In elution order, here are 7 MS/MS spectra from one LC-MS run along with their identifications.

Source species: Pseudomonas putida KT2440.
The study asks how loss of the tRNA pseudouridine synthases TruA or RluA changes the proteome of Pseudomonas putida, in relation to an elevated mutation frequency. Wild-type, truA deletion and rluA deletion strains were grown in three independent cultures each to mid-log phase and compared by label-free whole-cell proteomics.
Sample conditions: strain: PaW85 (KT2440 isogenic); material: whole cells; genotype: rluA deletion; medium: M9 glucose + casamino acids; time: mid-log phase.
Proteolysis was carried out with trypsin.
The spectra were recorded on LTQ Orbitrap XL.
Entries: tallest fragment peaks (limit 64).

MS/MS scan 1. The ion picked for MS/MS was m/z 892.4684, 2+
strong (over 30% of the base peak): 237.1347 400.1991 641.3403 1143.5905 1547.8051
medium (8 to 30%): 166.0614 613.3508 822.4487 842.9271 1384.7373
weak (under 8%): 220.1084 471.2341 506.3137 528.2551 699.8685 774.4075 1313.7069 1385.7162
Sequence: VHYAGLPSHPQHELAK
Reliability: highly likely, 90%
Assigned peaks:
y7	822.4487
y10	1143.5905
y12	1313.7069
y13	1384.7373
y14	1547.8051
y14^2	774.4075
y15^2	842.9271
b2	237.1347
b3	400.1991
b4	471.2341
b5	528.2551
b6	641.3403
a6	613.3508

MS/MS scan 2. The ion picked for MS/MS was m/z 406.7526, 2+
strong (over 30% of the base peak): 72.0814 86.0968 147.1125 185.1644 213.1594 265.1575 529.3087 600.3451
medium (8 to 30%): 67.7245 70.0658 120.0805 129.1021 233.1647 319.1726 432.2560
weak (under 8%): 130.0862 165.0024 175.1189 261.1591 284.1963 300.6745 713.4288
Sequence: VLAPISGR
Reliability: highly likely, 95%
Could also be: VLAPLSGR, less likely, 5%
I/L variants: identical fragment masses.
Assigned peaks for the first candidate:
y1	175.1189
y3	319.1726
y4	432.2560
y5	529.3087
y5^2	265.1575
y6	600.3451
y6^2	300.6745
y7	713.4288
b2	213.1594
b3	284.1963
a2	185.1644
immonium P	70.0658
immonium V	72.0814
immonium L/I	86.0968

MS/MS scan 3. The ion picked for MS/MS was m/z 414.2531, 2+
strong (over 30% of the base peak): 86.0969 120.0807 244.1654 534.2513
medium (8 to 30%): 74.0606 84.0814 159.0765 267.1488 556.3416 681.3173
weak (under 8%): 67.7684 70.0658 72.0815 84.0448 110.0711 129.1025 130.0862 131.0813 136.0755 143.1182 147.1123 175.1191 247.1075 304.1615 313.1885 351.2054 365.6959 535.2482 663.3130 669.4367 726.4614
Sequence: TGIQALPK
Reliability: almost certain, 99%
Assigned peaks:
y1	147.1123
y2	244.1654
y5	556.3416
y6	669.4367
y7	726.4614
b2	159.0765
y1-18	129.1025
y1-17	130.0862
a1	74.0606
a2	131.0813
int. IQA	313.1885
immonium P	70.0658
immonium Q-17	84.0448
immonium K-17	84.0814
immonium L/I	86.0969

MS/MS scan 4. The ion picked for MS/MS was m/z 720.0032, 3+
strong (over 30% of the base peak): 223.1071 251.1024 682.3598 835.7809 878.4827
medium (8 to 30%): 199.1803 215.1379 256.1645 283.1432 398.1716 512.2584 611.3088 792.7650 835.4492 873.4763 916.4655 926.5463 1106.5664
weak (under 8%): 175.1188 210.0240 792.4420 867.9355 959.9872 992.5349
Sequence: SYFYTDQFNNPVGIEAHR
Reliability: highly likely, 90%
Assigned peaks:
y1	175.1188
y4	512.2584
y6	682.3598
y8	878.4827
y9	992.5349
y10	1106.5664
b2	251.1024
b3	398.1716
a2	223.1071

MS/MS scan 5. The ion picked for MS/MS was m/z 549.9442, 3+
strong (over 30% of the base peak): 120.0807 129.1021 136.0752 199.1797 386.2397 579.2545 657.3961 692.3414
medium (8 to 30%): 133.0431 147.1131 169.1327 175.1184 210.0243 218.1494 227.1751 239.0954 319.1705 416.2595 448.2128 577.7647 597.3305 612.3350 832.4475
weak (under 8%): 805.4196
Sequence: QALLDAAC[+57.0215]LLMESGR
Reliability: almost certain, 99%
Assigned peaks:
y1	175.1184
y3	319.1705
y4	448.2128
y5	579.2545
y6	692.3414
y7	805.4196
b6	612.3350
immonium C(cam)	133.0431

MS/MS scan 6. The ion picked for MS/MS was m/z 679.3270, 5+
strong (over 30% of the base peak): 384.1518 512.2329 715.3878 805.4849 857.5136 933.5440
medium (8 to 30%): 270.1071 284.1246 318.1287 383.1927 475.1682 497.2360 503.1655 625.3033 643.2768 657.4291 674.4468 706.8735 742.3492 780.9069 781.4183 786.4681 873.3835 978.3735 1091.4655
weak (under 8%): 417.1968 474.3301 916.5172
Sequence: TTDVTGNC[+57.0215]ELPEGVEMVMPGDNIQMTVTLIK
Reliability: highly likely, 90%
Assigned peaks:
y4	474.3301
y6	674.4468
y7	805.4849
y8	933.5440
y13^2	715.3878
y14^2	780.9069
b3	318.1287
b4	417.1968
b9	978.3735
b10	1091.4655
y8-17	916.5172
y13-17^2	706.8735
int. PGD	270.1071
int. PEG	284.1246
int. PEGV	383.1927
int. PGDN	384.1518
int. PGDNI	497.2360
int. PEGVE	512.2329
int. PEGVEM	643.2768

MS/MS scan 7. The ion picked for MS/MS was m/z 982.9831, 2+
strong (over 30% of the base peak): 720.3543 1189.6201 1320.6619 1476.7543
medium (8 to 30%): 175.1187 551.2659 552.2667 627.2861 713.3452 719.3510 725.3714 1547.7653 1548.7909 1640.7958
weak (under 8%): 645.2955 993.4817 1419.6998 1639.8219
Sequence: GSAAMAGVMPVAELATAFDR
Reliability: highly likely, 90%
Assigned peaks:
y1	175.1187
y9	993.4817
y11	1189.6201
y12	1320.6619
y14	1476.7543
y15	1547.7653
b8	645.2955
b8-18	627.2861